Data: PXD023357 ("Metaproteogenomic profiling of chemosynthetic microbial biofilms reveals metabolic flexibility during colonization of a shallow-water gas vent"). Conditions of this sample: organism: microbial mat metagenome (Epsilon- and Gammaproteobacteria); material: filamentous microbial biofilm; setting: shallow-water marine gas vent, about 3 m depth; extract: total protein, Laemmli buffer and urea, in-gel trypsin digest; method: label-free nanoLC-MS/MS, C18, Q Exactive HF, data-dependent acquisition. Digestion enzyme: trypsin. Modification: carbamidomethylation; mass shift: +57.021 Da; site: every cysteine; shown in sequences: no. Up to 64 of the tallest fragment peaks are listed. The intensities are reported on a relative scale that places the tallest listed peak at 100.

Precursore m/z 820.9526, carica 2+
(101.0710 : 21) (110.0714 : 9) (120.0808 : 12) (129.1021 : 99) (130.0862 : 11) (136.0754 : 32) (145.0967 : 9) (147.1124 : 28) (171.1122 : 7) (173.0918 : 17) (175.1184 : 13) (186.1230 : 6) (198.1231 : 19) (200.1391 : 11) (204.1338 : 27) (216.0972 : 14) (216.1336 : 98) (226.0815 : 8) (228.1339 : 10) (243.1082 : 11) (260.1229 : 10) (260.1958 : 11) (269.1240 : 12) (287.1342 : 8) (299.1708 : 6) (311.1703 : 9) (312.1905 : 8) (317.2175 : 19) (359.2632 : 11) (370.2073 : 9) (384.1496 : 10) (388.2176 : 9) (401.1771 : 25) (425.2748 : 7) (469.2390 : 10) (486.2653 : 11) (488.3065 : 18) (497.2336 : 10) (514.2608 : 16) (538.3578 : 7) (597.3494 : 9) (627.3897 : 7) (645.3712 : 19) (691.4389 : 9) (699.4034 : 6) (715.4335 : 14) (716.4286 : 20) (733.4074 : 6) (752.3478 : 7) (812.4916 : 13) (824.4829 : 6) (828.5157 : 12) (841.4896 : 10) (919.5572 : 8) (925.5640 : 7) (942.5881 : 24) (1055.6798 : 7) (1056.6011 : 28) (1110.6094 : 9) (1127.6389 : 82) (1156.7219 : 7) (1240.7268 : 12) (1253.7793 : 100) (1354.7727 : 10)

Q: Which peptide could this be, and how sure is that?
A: ASQNIANNLNIEVIK
Confidence: 0.99

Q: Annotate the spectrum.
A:
129.1021,y1-H2O
1127.6389,y10
1056.6011,y9
147.1124,y1
401.1771,b4
101.0710,imm(Q)
488.3065,y4
514.2608,b5
715.4335,y6
828.5157,y7
269.1240,b3-H2O
1240.7268,y11
130.0862,y1-NH3
486.2653,a5
359.2632,y3
260.1958,y2
497.2336,b5-NH3
1354.7727,y12
384.1496,b4-NH3
1110.6094,y10-NH3
287.1342,b3
299.1708,NIA internal
733.4074,y13-NH3^2

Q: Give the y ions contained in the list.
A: y1, y2, y3, y4, y6, y7, y9, y10, y11 and y12.

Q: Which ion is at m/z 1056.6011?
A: mz=1056.6011; ion=y9; description=the last 9 residues (NNLNIEVIK), charge 1+

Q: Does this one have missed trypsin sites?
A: Missed sites: 0.